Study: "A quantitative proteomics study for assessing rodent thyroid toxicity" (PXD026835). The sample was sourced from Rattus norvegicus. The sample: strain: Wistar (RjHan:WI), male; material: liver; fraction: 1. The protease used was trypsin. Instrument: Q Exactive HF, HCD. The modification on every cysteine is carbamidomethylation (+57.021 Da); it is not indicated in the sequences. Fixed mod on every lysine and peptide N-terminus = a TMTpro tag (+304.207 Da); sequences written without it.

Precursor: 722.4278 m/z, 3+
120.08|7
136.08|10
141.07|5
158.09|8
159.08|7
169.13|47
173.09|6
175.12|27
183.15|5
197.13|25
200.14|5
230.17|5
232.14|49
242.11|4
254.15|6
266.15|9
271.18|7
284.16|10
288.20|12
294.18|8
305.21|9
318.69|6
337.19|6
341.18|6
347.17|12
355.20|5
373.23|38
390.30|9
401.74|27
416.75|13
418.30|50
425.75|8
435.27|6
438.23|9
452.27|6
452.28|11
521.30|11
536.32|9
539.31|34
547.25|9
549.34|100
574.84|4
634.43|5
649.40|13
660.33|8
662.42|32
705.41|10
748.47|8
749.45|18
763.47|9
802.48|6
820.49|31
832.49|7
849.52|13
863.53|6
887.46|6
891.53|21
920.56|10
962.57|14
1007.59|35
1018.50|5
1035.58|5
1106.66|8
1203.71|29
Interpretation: LMITGAAPVSATVLTFLR
Certainty: 0.99
Error: +0.1 ppm
Share of listed intensity explained: 66%
Bonds covered: 17 of 17
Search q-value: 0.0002
Protein: Long-chain-fatty-acid--CoA ligase 1 (Acsl1, P18163)
Position in protein: 431-448
Measured neutral mass: 2164.262 Da
Residues whose order the peaks leave open: none
Peak annotations:
120.08 Imm-F
141.07 internal TG-H2O
158.09 y1-NH3
159.08 internal TG
169.13 internal PV-CO
173.09 internal AT
175.12 y1
197.13 internal PV
266.15 internal PVS-H2O
271.18 y2-NH3
284.16 internal PVS
288.20 y2
305.21 tag ion
355.20 internal APVS
390.30 a1
416.75 y7-NH3 2+
418.30 b1
435.27 y3
452.27 y8-NH3 2+
536.32 y4
549.34 b2
634.43 a3
649.40 y5
662.42 b3
748.47 y6
763.47 b4
802.48 b5-H2O
820.49 b5
832.49 y7-NH3
849.52 y7
863.53 a6
891.53 b6
920.56 y8
962.57 b7
1007.59 y9
1106.66 y10
1203.71 y11